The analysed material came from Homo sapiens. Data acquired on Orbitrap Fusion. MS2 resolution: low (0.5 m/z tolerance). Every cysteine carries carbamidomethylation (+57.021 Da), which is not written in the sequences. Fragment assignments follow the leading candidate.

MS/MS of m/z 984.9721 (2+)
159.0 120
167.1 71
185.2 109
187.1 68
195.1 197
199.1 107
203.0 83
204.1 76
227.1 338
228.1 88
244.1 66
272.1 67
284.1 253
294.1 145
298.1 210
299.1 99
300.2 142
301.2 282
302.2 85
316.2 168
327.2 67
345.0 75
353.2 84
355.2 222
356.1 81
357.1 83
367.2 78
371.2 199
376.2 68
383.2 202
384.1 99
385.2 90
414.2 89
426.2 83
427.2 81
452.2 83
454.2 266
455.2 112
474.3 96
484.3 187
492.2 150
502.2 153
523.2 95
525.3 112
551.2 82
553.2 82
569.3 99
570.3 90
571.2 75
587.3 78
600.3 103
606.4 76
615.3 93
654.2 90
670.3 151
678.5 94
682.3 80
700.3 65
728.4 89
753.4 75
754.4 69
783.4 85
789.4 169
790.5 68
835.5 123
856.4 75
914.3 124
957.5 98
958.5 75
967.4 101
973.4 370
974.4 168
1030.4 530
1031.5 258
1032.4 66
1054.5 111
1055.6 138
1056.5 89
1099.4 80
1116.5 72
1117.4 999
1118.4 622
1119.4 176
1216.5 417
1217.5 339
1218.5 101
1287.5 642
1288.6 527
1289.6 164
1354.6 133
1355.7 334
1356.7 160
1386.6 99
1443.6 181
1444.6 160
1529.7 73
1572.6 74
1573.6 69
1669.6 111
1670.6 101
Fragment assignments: 185.2 = y(1) +R(+10), 345.0 = y(2) +C, 492.2 = y(3) +F, 789.4 = y(6) +PAE, 973.4 = y(8) +PS, 1030.4 = y(9) +G, 1117.4 = y(10) +S, 1216.5 = y(11) +V, 1287.5 = y(12) +A, 1386.6 = y(13) +V, 1443.6 = y(14) +G, 1572.6 = y(15) +E, 1669.6 = y(16) +P, 835.5 = y(16)²⁺, 187.1 = b(2) +AD, 300.2 = b(3) +L, 682.3 = b(7), 753.4 = b(8) +A, 167.1 = y(1)-H2O, 327.2 = y(2)-H2O, 474.3 = y(3)-H2O, 1099.4 = y(10)-H2O, 159.0 = a(2), 272.1 = a(3), 654.2 = a(7), 790.5 = y(6) isotope, 974.4 = y(8) isotope, 1031.5 = y(9) isotope, 1118.4 = y(10) isotope, 1217.5 = y(11) isotope, 1288.6 = y(12) isotope, 1444.6 = y(14) isotope, 1573.6 = y(15) isotope, 1670.6 = y(16) isotope
Proposed peptide: ADLPEGVAVSGPSPAEFCR(+10) (0.99)
Mods: a heavy SILAC label on R19
Molecular formula: C78[13C]6H131N19[15N]4O29S
Monoisotopic mass: 1967.9286 Da
Mass error: +0.5 ppm
Share of listed intensity explained: 48%
Protein match: Mitochondrial Rho GTPase 2 (RHOT2, Q8IXI1)
Species: Homo sapiens
Precursor neutral mass: 1967.930 Da
Residues the ladder does not order: A1-D2, P12-S13, P14-E16